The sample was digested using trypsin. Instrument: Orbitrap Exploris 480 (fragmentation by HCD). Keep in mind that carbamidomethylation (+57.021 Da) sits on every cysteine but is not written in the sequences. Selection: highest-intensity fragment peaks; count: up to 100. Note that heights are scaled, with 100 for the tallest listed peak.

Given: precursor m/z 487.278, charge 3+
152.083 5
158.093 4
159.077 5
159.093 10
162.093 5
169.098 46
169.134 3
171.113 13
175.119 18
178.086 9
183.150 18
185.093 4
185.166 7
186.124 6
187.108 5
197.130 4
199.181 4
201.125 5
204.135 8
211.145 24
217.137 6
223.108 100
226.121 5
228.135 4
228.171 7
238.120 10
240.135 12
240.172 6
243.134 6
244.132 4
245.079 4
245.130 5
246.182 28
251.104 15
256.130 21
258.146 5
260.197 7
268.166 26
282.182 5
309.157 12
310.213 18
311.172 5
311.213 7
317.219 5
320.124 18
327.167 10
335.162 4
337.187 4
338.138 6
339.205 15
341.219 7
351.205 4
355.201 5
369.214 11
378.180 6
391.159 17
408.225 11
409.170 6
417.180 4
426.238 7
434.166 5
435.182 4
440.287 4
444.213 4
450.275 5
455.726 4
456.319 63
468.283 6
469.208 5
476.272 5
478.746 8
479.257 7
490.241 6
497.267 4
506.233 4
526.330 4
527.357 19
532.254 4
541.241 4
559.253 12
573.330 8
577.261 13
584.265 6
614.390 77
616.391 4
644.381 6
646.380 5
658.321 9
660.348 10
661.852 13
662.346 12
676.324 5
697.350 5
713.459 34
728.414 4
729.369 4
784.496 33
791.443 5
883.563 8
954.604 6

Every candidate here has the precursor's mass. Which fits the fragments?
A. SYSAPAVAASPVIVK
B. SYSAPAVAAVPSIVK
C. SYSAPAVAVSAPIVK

Choice C, SYSAPAVAVSAPIVK.

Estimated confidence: confident, 99%
Peaks accounted for: 159.08 [internal-SA], 169.10 [internal-AP], 171.11 [internal-AV], 183.15 [internal-PI-CO], 187.11 [internal-VS], 211.15 [internal-PI], 223.11 [a(2)], 228.17 [y(2)-H2O], 238.12 [internal-SAP-H2O], 240.14 [internal-APA], 246.18 [y(2)], 251.10 [b(2)], 256.13 [internal-SAP], 258.15 [internal-AVS], 268.17 [internal-PAV], 282.18 [internal-API], 310.21 [internal-PIV], 320.12 [b(3)-H2O], 327.17 [internal-SAPA], 338.14 [b(3)], 339.21 [internal-APAV], 341.22 [internal-AVAV], 355.20 [internal-VSAP], 369.21 [internal-SAPI], 391.16 [b(4)-H2O], 409.17 [b(4)], 456.32 [y(4)], 506.23 [b(5)], 526.33 [y(11)²⁺], 527.36 [y(5)], 559.25 [b(6)-H2O], 577.26 [b(6)], 614.39 [y(6)], 658.32 [b(7)-H2O], 676.32 [b(7)], 713.46 [y(7)], 784.50 [y(8)], 883.56 [y(9)], 954.60 [y(10)]